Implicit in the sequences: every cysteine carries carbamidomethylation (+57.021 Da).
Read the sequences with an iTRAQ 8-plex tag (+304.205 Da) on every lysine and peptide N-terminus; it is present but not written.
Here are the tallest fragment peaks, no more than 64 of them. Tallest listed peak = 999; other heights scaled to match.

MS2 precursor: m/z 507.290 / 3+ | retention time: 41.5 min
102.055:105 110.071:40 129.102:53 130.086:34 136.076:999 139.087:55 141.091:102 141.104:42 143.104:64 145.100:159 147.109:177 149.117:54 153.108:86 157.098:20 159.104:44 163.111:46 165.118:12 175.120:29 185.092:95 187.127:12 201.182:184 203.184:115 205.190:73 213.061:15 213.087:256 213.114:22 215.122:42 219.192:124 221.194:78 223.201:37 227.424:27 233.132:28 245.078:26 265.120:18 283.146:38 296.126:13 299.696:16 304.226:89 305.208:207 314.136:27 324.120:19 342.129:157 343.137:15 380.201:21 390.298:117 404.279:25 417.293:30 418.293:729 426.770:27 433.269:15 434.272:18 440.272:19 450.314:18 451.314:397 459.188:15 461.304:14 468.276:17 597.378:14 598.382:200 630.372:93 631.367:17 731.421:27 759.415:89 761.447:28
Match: VPEEYFK
Probability: 90%
Elemental formula: C58[13C]14H110N14[15N]2O19 | Theoretical neutral mass: 1518.8544 Da | Matched intensity: 38% | Cleavages seen: 5 of 6 | Neutral mass: 1518.848 Da | Order taken from the database: P2-E3
Matched peaks: 102.055: imm(E); 136.076: imm(Y); 299.696: y2^2; 305.208: tag ion; 404.279: b1; 451.314: y1; 598.382: y2; 630.372: b3; 731.421: a4; 759.415: b4; 761.447: y3

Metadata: The specimen is from Capra hircus. Sample details: strain: Anhui white goat; material: ovary; itraq mix: prepubertal and pubertal ovaries. Protease: trypsin. Acquisition was done on Q Exactive HF.